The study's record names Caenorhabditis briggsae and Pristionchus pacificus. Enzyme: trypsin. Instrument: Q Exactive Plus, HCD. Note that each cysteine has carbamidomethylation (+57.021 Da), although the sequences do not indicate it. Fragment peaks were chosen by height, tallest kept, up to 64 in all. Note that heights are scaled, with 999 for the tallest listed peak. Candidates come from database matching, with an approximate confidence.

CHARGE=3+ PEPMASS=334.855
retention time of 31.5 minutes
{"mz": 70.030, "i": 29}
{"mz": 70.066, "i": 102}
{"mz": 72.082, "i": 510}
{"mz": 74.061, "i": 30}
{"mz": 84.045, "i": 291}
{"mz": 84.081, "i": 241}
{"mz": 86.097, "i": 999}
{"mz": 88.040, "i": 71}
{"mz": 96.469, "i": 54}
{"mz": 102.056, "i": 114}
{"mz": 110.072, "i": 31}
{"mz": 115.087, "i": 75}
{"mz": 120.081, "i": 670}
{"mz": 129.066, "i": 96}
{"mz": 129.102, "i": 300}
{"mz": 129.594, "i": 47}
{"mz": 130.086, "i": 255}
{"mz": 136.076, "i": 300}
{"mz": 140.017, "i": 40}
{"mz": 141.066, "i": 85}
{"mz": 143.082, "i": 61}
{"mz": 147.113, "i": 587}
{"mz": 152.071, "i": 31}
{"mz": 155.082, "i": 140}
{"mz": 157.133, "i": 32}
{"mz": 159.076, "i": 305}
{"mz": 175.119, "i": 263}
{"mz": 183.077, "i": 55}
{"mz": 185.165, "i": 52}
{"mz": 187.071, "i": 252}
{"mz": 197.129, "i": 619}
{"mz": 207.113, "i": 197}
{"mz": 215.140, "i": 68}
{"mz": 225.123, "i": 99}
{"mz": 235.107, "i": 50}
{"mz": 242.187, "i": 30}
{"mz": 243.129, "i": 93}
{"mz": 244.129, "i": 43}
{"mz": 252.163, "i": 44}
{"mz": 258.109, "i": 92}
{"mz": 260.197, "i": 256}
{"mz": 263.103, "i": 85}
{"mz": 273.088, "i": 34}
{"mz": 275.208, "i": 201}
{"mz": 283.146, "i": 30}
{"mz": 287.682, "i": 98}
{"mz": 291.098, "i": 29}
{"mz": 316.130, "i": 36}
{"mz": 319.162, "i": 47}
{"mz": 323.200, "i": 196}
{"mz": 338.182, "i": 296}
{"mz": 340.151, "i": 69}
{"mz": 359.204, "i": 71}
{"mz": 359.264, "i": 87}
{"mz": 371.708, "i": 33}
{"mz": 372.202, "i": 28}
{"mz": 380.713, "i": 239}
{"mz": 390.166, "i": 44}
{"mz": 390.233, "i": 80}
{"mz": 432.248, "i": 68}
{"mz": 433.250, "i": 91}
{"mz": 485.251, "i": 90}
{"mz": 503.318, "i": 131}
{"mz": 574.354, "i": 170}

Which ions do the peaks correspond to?
| m/z | ion |
|---|---|
| 147.113 | y1 |
| 74.061 | y1^2 |
| 275.208 | y2 |
| 390.233 | y3 |
| 503.318 | y4 |
| 252.163 | y4^2 |
| 574.354 | y5 |
| 287.682 | y5^2 |
| 323.200 | y6^2 |
| 380.713 | y7^2 |
| 129.102 | y1-18 |
| 130.086 | y1-17 |
| 129.594 | y2-17^2 |
| 371.708 | y7-18^2 |
| 372.202 | y7-17^2 |
| 225.123 | b2-18 |
| 340.151 | b3-18 |
| 102.056 | a1 |
| 215.140 | a2 |
| 258.109 | int. DAA |
| 84.045 | immonium E-18 |
| 84.081 | immonium K-17 |
| 86.097 | immonium L/I |
| 88.040 | immonium D |

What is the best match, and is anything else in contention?
ELDAALDKK, 99%

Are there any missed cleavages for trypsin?
1 in total, after K8.

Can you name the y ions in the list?
y1, y2, y3, y4, y5, y6 and y7.